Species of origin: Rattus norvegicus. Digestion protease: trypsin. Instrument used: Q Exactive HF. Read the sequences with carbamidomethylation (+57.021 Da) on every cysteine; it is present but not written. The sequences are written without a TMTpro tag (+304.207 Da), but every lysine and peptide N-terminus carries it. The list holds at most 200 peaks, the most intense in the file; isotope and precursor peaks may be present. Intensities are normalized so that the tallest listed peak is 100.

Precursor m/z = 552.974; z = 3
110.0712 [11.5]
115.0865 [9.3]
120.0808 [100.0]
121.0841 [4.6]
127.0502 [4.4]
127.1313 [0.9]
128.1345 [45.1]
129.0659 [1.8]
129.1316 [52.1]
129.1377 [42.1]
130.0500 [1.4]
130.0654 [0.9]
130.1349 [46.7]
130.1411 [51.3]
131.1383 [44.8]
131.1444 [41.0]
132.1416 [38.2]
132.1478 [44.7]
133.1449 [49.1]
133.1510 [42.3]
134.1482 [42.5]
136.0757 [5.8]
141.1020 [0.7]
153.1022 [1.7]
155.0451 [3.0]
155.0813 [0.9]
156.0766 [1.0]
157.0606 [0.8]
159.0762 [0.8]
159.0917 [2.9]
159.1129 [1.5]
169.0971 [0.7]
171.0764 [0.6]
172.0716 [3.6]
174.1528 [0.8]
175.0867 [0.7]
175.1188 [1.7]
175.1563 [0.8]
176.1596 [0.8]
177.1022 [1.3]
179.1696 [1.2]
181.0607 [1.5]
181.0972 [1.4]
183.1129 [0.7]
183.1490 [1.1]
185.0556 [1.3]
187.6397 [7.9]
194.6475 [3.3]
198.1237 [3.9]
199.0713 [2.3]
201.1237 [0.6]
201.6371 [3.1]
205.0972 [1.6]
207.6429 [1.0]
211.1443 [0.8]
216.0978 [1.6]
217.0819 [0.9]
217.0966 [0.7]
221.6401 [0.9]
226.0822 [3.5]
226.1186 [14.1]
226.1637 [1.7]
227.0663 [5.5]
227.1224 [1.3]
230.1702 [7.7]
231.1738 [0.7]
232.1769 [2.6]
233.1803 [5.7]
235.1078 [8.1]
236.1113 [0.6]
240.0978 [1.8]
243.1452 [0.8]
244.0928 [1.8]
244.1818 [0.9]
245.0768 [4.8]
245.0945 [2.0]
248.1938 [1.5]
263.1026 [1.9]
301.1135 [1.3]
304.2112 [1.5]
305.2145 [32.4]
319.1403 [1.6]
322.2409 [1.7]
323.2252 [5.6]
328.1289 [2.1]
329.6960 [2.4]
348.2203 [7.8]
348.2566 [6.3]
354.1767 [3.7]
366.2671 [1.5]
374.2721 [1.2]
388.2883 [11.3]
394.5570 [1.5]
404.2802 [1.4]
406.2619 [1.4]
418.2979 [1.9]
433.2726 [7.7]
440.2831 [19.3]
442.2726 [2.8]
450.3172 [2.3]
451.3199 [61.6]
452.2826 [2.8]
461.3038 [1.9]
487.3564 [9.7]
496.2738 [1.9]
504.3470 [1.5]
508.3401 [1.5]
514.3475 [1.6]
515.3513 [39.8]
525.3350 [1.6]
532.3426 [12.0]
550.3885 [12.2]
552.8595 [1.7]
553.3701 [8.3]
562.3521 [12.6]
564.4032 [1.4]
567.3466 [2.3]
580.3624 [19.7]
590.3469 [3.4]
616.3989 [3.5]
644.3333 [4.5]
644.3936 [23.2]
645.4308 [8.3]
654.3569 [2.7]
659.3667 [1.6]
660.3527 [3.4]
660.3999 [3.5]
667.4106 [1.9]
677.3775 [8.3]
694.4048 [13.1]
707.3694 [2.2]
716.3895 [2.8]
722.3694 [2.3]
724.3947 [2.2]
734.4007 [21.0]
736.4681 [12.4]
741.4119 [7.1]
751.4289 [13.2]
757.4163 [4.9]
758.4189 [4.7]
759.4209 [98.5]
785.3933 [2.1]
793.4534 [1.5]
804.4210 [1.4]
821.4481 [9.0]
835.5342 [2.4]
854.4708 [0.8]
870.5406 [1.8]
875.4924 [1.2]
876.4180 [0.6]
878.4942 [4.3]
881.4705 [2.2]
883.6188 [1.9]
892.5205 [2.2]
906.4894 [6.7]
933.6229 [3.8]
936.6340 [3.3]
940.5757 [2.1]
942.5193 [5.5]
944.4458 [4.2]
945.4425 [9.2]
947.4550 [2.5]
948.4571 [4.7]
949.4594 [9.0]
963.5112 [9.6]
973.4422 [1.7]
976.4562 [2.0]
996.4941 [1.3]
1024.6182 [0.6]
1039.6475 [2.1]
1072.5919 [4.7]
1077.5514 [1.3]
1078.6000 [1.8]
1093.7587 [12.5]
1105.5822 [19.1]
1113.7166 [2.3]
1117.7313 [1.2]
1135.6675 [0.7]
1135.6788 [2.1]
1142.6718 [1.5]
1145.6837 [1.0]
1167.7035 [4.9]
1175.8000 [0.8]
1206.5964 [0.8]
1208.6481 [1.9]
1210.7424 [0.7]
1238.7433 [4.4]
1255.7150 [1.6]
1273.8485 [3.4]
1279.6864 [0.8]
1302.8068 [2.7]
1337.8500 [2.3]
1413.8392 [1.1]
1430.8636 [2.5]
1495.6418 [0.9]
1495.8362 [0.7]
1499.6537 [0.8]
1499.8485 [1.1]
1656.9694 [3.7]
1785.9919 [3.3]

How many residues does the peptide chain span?
Length: 9 residues.

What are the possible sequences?
PLEDFGNEK (99%)

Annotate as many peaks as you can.
120.0808: F immonium, 759.4209: b4, 451.3199: y1, 129.1316: tag reporter, 130.1411: tag reporter, 133.1449: tag reporter, 130.1349: tag reporter, 128.1345: tag reporter, 131.1383: tag reporter, 132.1478: tag reporter, 134.1482: tag reporter, 133.1510: tag reporter, 129.1377: tag reporter, 131.1444: tag reporter, 515.3513: b2, 132.1416: tag reporter, 305.2145: cleaved tag, 644.3936: b3, 734.4007: y4-NH3, 580.3624: y2, 751.4289: y4, 694.4048: y3, 562.3521: y2-H2O, 487.3564: a2, 963.5112: b6, 677.3775: y3-NH3, 235.1078: DF-CO internal, 741.4119: b4-H2O, 906.4894: b5, 227.0663: ED-H2O internal, 245.0768: ED internal, 121.0841: F immonium+i, 878.4942: a5, 172.0716: GN internal, 616.3989: a3, 226.0822: NE-H2O internal, 881.4705: y5-NH3, 263.1026: DF internal, 244.0928: NE internal, 226.1637: y1²⁺, 205.0972: FG internal, 216.0978: NE-CO internal, 319.1403: FGN internal, 301.1135: GNE internal, 1077.5514: b7, 177.1022: FG-CO internal, 996.4941: y6-NH3, 374.2721: a1, 127.1313: tag reporter, 217.0819: ED-CO internal, 1206.5964: b8, 236.1113: DF-CO internal+i

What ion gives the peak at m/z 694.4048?
At m/z 694.4048 the ion is y3, which denotes the last 3 residues (NEK), charge 1+.